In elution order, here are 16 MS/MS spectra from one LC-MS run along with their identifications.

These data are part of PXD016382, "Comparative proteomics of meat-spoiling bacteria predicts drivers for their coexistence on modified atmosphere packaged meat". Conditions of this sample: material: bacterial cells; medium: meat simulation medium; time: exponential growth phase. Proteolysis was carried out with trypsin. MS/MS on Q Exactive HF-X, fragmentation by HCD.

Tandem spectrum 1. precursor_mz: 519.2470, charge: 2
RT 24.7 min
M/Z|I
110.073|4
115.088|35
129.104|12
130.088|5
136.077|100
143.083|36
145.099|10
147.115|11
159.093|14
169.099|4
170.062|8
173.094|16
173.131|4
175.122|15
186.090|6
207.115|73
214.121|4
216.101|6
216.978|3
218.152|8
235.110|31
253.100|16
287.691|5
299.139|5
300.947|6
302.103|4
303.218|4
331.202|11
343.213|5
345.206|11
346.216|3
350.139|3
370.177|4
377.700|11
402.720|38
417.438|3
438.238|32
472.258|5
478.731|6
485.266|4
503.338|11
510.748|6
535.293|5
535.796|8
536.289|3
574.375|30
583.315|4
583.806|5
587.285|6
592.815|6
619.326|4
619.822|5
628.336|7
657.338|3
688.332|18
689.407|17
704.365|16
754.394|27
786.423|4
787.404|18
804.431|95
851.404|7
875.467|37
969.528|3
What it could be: {"WM[+15.9949]GQSTPSK": "highly likely"}
Elemental formula: C44H68N12O15S | Bond coverage: 4 of 8 | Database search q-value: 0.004 | Species: Leuconostoc gelidum | Neutral mass: 1036.479 Da | Residues the ladder does not order: G3-T6, P7-S8
Explained peaks:
129.104  y1-H2O
130.088  y1-NH3
147.115  y1
159.093  W immonium
331.202  y3
704.365  y7
851.404  y8

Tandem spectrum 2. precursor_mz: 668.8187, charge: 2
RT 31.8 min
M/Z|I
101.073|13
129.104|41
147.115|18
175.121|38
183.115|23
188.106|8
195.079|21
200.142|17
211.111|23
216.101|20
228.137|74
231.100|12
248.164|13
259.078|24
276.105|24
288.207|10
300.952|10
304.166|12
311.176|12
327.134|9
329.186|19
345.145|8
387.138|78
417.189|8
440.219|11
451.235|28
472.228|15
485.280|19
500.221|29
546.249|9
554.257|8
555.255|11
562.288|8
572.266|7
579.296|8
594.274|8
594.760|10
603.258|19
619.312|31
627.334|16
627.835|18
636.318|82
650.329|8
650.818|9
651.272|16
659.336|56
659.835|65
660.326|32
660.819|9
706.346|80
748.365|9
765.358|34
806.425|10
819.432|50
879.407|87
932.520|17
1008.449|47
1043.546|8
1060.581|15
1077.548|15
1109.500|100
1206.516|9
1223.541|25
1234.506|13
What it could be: {"INTENEGQFER": "almost certain"}
Elemental formula: C55H85N17O22 | Bond coverage: 10 of 10 | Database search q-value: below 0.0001 | Neutral mass: 1335.623 Da | Residues the ladder does not order: none
Explained peaks:
101.073  Q immonium
175.121  y1
188.106  int NT-CO
200.142  a2
211.111  b2-NH3
216.101  int NT
228.137  b2
231.100  int TE
304.166  y2
311.176  b3-H2O
327.134  int NTE-H2O
329.186  b3
345.145  int NTE
440.219  b4-H2O
451.235  y3
546.249  y9-H2O++
554.257  b5-H2O
555.255  y9++
579.296  y4
636.318  y5
765.358  y6
879.407  y7
1008.449  y8
1109.500  y9
1206.516  y10-NH3
1223.541  y10
Likely co-fragmented peptide: QM[+15.9949]QLLSGGEQTK (2+), giving y1 147.115, y2 248.164, b2 276.105, y5 562.288, y6 619.312, y7 706.346, y8 819.432, y9 932.520, y10 1060.581

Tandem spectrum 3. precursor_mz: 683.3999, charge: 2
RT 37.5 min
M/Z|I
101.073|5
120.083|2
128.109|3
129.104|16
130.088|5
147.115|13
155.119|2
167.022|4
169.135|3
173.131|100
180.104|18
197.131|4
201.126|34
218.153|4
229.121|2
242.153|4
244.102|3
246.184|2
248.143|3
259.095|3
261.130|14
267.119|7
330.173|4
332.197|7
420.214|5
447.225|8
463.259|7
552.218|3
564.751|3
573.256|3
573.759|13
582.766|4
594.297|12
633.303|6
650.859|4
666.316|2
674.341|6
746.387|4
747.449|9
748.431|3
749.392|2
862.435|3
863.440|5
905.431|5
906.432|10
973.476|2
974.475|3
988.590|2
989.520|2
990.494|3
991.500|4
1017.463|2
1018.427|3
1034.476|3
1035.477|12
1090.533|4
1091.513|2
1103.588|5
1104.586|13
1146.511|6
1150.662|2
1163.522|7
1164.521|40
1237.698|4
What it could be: {"KSYTLQQASLVK": "highly likely"}
Elemental formula: C61H104N16O19 | Bond coverage: 4 of 11 | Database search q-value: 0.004 | Species: Leuconostoc gelidum | Neutral mass: 1364.785 Da | Residues the ladder does not order: Y3-L10
Explained peaks:
129.104  y1-H2O
130.088  y1-NH3
147.115  y1
246.184  y2
989.520  b9-H2O
990.494  b9-NH3
1103.588  b10-NH3
1150.662  y10
1237.698  y11

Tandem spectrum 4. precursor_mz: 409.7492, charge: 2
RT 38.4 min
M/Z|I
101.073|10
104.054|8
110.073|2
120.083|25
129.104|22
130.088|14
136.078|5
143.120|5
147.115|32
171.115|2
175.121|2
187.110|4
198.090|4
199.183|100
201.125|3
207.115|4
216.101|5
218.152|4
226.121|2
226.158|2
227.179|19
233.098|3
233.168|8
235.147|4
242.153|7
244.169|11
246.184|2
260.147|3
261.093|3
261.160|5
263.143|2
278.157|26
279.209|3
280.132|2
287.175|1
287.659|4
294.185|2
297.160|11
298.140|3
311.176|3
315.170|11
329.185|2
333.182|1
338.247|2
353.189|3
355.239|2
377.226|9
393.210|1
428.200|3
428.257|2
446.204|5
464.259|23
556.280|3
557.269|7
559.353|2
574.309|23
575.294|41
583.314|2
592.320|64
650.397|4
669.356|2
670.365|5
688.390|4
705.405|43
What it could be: {"LLQSVMK": "almost certain"}
Elemental formula: C36H67N9O10S | Bond coverage: 6 of 6 | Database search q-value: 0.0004 | Neutral mass: 817.484 Da | Residues the ladder does not order: none
Explained peaks:
101.073  Q immonium
104.054  M immonium
129.104  y1-H2O
130.088  y1-NH3
147.115  y1
187.110  int SV
198.090  int QS-H2O
199.183  a2
216.101  int QS
227.179  b2
242.153  int LQ
260.147  y2-H2O
278.157  y2
287.659  y5-H2O++
297.160  int QSV-H2O
311.176  int LQS-H2O
315.170  int QSV
329.185  int LQS
355.239  b3
377.226  y3
428.257  int LQSV
464.259  y4
574.309  y5-H2O
575.294  y5-NH3
592.320  y5
705.405  y6

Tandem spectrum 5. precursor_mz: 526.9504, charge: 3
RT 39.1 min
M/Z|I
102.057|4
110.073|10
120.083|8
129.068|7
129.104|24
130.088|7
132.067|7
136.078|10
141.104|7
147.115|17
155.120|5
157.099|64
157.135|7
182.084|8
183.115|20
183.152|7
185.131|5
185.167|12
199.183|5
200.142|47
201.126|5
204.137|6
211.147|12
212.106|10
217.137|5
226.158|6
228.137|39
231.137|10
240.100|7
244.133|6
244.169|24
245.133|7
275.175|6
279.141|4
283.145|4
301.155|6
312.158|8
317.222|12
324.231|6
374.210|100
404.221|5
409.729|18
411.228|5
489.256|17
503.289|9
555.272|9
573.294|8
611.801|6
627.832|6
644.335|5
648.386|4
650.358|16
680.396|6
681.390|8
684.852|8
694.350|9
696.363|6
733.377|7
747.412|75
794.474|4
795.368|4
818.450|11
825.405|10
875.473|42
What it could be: {"IPNAQGGFHYHLPK": "highly likely"}
Elemental formula: C74H107N21O18 | Bond coverage: 6 of 13 | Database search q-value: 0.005 | Neutral mass: 1577.829 Da | Residues the ladder does not order: A4-H11
Explained peaks:
110.073  H immonium
120.083  F immonium
129.104  y1-H2O
130.088  y1-NH3
136.078  Y immonium
147.115  y1
183.152  a2
211.147  b2
226.158  y2-H2O
244.169  y2
489.256  y13+++
611.801  b11++
627.832  y11++
684.852  y12++
733.377  y13++

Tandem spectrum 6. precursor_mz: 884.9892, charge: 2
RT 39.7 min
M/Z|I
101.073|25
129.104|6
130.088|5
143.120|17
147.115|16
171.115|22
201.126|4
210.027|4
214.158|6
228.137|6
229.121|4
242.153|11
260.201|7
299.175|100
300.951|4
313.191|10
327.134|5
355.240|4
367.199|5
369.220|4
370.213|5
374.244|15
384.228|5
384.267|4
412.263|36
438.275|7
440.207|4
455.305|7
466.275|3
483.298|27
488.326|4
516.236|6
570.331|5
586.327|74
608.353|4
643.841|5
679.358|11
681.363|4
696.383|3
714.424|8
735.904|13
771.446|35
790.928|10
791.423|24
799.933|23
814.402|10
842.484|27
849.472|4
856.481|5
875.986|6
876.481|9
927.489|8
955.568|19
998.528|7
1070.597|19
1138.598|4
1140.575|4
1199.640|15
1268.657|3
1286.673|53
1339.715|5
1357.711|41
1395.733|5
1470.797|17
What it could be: {"AVQLASEDLAGKPDNIK": "almost certain"}
Elemental formula: C76H129N21O27 | Bond coverage: 15 of 16 | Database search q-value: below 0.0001 | Neutral mass: 1767.964 Da | Residues the ladder does not order: P13-D14
Explained peaks:
101.073  Q immonium
129.104  y1-H2O
130.088  y1-NH3
143.120  a2
147.115  y1
171.115  b2
201.126  int DL-CO
214.158  int QL-CO
228.137  int VQ
229.121  int DL
242.153  int QL
260.201  y2
299.175  b3
313.191  int QLA
327.134  int PDN
374.244  y3
384.267  a4
412.263  b4
455.305  a5
466.275  b5-NH3
483.298  b5
570.331  b6
586.327  y5
643.841  y12++
679.358  y13++
681.363  b7-H2O
714.424  y6
735.904  y14++
771.446  y7
790.928  y15-H2O++
791.423  y15-NH3++
799.933  y15++
814.402  b8
842.484  y8
849.472  y16++
875.986  parent-H2O++
876.481  parent-NH3++
927.489  b9
955.568  y9
998.528  b10
1070.597  y10
1199.640  y11
1268.657  y12-H2O
1286.673  y12
1357.711  y13
1395.733  b14
1470.797  y14

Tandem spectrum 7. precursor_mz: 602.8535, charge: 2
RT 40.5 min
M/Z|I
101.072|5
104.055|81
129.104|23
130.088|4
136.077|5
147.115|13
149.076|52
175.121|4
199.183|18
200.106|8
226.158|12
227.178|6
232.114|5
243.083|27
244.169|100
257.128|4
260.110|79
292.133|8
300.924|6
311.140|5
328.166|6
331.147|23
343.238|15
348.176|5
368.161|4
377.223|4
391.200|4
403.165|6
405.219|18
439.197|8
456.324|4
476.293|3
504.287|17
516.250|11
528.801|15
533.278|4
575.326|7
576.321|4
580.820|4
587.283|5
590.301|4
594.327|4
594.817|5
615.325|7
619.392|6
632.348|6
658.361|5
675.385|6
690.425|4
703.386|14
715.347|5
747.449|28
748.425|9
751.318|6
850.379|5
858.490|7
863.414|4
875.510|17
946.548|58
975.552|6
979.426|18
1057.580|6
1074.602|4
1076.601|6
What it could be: {"KTNLFAQGLGR": "highly likely"}
Elemental formula: C53H89N17O15 | Bond coverage: 4 of 10 | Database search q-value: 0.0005 | Neutral mass: 1203.692 Da | Residues the ladder does not order: N3-L4, F5-G10
Explained peaks:
101.072  Q immonium
175.121  y1
658.361  b6-NH3
748.425  y7
975.552  y9
1076.601  y10
Likely co-fragmented peptide: MQAQGAYLVPK (2+), giving y1 147.115, y2 244.169, b2 260.110, b3 331.147, y3 343.238, y4 456.324, y5 619.392, y6 690.425, y7 747.449, y8 875.510, y9 946.548

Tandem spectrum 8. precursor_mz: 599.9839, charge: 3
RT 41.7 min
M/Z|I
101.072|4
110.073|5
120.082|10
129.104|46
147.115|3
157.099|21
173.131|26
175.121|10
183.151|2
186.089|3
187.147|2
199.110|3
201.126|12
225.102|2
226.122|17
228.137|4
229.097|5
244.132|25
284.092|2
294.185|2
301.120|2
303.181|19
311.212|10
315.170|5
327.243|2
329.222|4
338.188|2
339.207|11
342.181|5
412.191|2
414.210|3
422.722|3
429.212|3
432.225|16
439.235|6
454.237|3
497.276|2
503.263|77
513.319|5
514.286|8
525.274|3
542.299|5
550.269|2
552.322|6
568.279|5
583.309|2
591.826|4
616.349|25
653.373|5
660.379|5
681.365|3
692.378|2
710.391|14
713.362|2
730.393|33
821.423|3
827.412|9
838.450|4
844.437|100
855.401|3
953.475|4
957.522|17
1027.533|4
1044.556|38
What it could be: {"KVVDAFGQDQGTLTYR": "highly likely"}
Elemental formula: C79H124N22O26 | Bond coverage: 10 of 15 | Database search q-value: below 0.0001 | Neutral mass: 1796.930 Da | Residues the ladder does not order: K1-V3, D4-F6, G7-Q8
Explained peaks:
101.072  Q immonium
120.082  F immonium
175.121  y1
327.243  b3
338.188  y2
439.235  y3
552.322  y4
653.373  y5
660.379  b6
692.378  y6-H2O
710.391  y6
821.423  y7-NH3
838.450  y7
953.475  y8

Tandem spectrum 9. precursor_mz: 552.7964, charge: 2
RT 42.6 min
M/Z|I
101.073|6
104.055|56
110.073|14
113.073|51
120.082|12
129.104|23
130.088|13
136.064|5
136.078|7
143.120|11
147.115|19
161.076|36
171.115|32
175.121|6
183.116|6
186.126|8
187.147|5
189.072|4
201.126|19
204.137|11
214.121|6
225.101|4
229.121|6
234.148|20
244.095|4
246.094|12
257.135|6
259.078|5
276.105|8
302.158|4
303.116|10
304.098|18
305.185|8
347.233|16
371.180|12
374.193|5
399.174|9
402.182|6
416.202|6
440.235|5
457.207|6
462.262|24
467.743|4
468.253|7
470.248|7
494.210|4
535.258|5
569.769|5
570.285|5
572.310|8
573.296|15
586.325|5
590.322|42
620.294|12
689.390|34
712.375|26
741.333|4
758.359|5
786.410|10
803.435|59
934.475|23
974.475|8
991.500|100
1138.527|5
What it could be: {"IGMNVQDLSK": "almost certain"}
Elemental formula: C46H81N13O16S | Bond coverage: 9 of 9 | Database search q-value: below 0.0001 | Neutral mass: 1103.578 Da | Residues the ladder does not order: none
Explained peaks:
101.073  Q immonium
104.055  M immonium
129.104  y1-H2O
130.088  y1-NH3
143.120  a2
147.115  y1
161.076  int GM-CO
171.115  b2
183.116  int LS-H2O
186.126  int NV-CO
189.072  int GM
201.126  int LS
214.121  int NV
229.121  int DL
234.148  y2
244.095  int QD
246.094  int MN
302.158  b3
303.116  int GMN
347.233  y3
399.174  b4-NH3
416.202  b4
457.207  int NVQD
462.262  y4
467.743  y8++
572.310  y5-H2O
573.296  y5-NH3
590.322  y5
689.390  y6
741.333  b7-NH3
758.359  b7
786.410  y7-NH3
803.435  y7
934.475  y8
974.475  y9-NH3
991.500  y9

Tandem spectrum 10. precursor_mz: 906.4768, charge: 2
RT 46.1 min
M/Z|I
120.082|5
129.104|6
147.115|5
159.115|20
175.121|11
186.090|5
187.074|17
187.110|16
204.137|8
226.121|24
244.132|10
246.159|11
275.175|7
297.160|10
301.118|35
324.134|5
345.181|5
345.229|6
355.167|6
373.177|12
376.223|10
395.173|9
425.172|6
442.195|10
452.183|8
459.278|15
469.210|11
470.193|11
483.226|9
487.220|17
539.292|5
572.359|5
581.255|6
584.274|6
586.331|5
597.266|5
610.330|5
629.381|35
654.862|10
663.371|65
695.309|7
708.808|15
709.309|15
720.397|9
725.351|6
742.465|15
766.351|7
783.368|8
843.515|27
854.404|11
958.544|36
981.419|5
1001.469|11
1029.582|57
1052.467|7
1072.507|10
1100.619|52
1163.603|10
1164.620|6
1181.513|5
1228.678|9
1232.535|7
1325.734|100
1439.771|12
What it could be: {"SVGENPQAADTLGLNVAR": "almost certain"}
Elemental formula: C75H126N24O28 | Bond coverage: 16 of 17 | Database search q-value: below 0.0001 | Neutral mass: 1810.939 Da | Residues the ladder does not order: S1-V2
Explained peaks:
159.115  a2
175.121  y1
187.074  int GE
187.110  b2
226.121  b3-H2O
244.132  b3
246.159  y2
297.160  int PQA
301.118  int GEN
345.181  a4
345.229  y3
355.167  b4-H2O
373.177  b4
459.278  y4
469.210  b5-H2O
470.193  b5-NH3
483.226  int PQAAD
487.220  b5
572.359  y5
584.274  b6
629.381  y6
654.862  y13-NH3++
663.371  y13++
695.309  b7-NH3
720.397  y14++
742.465  y7
766.351  b8-NH3
783.368  b8
843.515  y8
854.404  b9
958.544  y9
1029.582  y10
1100.619  y11
1228.678  y12
1325.734  y13
1439.771  y14

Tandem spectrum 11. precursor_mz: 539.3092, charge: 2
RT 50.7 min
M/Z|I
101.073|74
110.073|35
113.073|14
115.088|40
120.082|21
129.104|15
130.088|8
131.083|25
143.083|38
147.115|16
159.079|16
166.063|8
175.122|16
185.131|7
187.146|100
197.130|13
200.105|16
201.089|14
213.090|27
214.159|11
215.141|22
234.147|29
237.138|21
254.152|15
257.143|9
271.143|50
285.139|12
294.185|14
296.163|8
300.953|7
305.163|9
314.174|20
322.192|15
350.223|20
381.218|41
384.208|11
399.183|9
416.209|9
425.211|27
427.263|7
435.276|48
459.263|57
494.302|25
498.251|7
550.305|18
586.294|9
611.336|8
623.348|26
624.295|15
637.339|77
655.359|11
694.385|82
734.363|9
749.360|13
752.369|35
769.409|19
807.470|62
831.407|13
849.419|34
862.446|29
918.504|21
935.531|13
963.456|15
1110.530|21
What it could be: {"AAQLAEIFSK": "almost certain"}
Elemental formula: C49H80N12O15 | Bond coverage: 8 of 9 | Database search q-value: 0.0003 | Species: Leuconostoc gelidum | Neutral mass: 1076.604 Da | Residues the ladder does not order: none
Explained peaks:
101.073  Q immonium
115.088  a2
120.082  F immonium
129.104  y1-H2O
130.088  y1-NH3
143.083  b2
147.115  y1
234.147  y2
271.143  b3
296.163  int LAE-H2O
314.174  int LAE
381.218  y3
427.263  int LAEI
459.263  y8-H2O++
494.302  y4
623.348  y5
694.385  y6
807.470  y7
918.504  y8-NH3
935.531  y8
Likely co-fragmented peptide: GTIVHFNPDSDIFR (3+), giving b2 159.079, y1 175.122, y2 322.192, y3 435.276, y4 550.305, y5 637.339, y6 752.369, b7 769.409, y7 849.419, y9 1110.530

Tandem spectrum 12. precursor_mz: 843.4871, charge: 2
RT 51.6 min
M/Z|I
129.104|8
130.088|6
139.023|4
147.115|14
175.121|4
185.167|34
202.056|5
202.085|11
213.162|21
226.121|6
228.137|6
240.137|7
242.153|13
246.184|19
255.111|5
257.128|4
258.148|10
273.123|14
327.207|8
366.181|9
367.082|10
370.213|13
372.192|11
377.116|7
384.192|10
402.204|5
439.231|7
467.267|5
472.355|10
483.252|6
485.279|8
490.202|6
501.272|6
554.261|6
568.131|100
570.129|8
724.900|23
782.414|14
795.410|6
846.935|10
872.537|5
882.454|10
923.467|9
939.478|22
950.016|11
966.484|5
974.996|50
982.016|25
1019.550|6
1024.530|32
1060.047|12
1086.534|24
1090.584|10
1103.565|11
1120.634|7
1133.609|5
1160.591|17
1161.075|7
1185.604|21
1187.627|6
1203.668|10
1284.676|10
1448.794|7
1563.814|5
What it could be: {"LQQILADQASGLSLTK": "highly likely"}
Elemental formula: C73H128N20O25 | Bond coverage: 6 of 15 | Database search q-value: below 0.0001 | Neutral mass: 1684.960 Da | Residues the ladder does not order: L1-Q2, D7-T15
Explained peaks:
129.104  y1-H2O
130.088  y1-NH3
147.115  y1
242.153  b2
370.213  b3
501.272  y10-H2O++
1019.550  y10
1090.584  y11
1203.668  y12
Likely co-fragmented peptide: GSVSAVVYQQLDYTR (2+), giving y1 175.121, b5 402.204, y4 554.261, y6 795.410, y7 923.467, y8 1086.534, y9 1185.604, y10 1284.676

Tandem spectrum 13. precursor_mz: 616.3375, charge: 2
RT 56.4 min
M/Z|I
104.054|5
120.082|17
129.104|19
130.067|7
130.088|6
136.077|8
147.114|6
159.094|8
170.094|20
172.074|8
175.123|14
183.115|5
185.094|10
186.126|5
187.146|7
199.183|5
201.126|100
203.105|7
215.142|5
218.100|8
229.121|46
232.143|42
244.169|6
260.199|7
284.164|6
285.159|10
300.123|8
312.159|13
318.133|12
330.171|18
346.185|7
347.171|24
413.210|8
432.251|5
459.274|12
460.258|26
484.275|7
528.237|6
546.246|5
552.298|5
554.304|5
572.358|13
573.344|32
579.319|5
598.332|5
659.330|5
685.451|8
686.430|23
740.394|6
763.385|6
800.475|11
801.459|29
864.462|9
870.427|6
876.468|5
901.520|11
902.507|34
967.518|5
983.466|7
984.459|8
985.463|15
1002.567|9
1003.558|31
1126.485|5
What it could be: {"GNLAIGFEWPK": "highly likely"}
Elemental formula: C59H86N14O15 | Bond coverage: 6 of 10 | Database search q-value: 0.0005 | Neutral mass: 1230.660 Da | Residues the ladder does not order: G1-N2, G6-W9
Explained peaks:
120.082  F immonium
129.104  y1-H2O
130.088  y1-NH3
147.114  y1
159.094  W immonium
172.074  b2
244.169  y2
285.159  b3
763.385  y6
876.468  y7

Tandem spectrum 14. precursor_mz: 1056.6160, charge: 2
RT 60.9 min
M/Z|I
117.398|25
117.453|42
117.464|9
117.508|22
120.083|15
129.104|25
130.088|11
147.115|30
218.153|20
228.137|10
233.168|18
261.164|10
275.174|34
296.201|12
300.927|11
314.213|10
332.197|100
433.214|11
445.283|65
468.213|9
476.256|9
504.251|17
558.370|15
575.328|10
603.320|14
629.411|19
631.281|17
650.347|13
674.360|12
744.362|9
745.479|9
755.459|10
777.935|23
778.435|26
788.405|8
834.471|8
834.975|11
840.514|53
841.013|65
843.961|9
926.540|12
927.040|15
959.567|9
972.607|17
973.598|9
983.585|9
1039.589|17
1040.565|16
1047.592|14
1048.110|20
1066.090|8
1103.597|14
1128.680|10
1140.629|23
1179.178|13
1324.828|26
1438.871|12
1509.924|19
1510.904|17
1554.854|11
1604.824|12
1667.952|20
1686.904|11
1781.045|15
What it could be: {"FLGDAVANPVRPFVAIIGGAK": "almost certain"}
Elemental formula: C99H158N26O25 | Bond coverage: 14 of 20 | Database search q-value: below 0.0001 | Neutral mass: 2111.217 Da | Residues the ladder does not order: F1-L2, G3-D4, P9-R11, P12-V14
Explained peaks:
120.083  F immonium
129.104  y1-H2O
130.088  y1-NH3
147.115  y1
218.153  y2
228.137  int IGG
233.168  a2
261.164  b2
275.174  y3
332.197  y4
433.214  b4
445.283  y5
476.256  a5
504.251  b5
558.370  y6
575.328  a6
603.320  b6
629.411  y7
674.360  b7
755.459  y15++
777.935  b15++
778.435  b15++ M+1
788.405  b8
834.471  b16++
834.975  b16++ M+1
840.514  y17++
841.013  y17++ M+1
926.540  y19++
927.040  y19++ M+1
972.607  y10
1048.110  parent-NH3++
1140.629  b11
1324.828  y13
1438.871  y14
1509.924  y15
1554.854  b15
1667.952  b16
1781.045  b17

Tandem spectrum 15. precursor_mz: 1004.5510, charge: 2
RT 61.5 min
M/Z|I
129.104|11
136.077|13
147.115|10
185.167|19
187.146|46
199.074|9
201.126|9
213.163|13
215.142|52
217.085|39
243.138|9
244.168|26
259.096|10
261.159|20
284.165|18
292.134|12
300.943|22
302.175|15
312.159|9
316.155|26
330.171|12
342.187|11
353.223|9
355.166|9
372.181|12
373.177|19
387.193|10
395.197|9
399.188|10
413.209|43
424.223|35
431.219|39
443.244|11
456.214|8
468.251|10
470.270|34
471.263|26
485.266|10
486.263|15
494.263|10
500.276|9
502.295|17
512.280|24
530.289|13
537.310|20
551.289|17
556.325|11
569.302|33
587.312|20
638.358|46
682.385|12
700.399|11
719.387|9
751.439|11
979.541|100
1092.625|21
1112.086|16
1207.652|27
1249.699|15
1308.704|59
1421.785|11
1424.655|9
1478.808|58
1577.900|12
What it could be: {"TLSEVGITDIPMITIYNK": "almost certain"}
Elemental formula: C90H150N20O29S | Bond coverage: 15 of 17 | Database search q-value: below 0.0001 | Neutral mass: 2007.087 Da | Residues the ladder does not order: T1-L2, P11-M12
Explained peaks:
129.104  y1-H2O
136.077  Y immonium
147.115  y1
187.146  a2
199.074  int SE-H2O
201.126  int LS
215.142  b2
217.085  int SE
261.159  y2
284.165  b3-H2O
302.175  b3
312.159  int LSE-H2O
316.155  int SEV
330.171  int LSE
342.187  int IPM
373.177  int SEVG
387.193  int GITD
413.209  b4-H2O
424.223  y3
431.219  b4
502.295  a5
512.280  b5-H2O
530.289  b5
537.310  y4
556.325  int PMITI
569.302  b6-H2O
587.312  b6
638.358  y5
682.385  b7-H2O
700.399  b7
719.387  int PMITIY
751.439  y6
979.541  y8
1092.625  y9
1207.652  y10
1308.704  y11
1421.785  y12
1478.808  y13

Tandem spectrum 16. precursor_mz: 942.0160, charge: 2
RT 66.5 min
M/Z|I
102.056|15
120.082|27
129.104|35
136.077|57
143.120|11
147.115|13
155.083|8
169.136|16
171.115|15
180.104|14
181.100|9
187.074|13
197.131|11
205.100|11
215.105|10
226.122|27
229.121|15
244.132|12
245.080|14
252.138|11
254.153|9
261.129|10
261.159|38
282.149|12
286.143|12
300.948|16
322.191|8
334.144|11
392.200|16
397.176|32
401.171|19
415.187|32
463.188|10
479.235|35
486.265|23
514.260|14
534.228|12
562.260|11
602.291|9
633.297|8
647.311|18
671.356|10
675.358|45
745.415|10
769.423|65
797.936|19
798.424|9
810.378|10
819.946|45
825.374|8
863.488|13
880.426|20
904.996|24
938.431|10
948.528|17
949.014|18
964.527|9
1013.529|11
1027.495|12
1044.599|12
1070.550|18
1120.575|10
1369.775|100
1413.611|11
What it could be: {"EGIDVPEVSLVAILDADK": "highly likely"}
Elemental formula: C83H139N19O30 | Bond coverage: 6 of 17 | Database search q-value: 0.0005 | Neutral mass: 1882.017 Da | Residues the ladder does not order: E1-G2, I3-D4, P6-V8, S9-V11, A12-D17
Explained peaks:
102.056  a1
129.104  y1-H2O
147.115  y1
187.074  b2
244.132  y2-H2O
282.149  b3-H2O
286.143  int GID
397.176  b4-H2O
415.187  b4
486.265  a5
514.260  b5
745.415  y7
1044.599  y10
1369.775  y13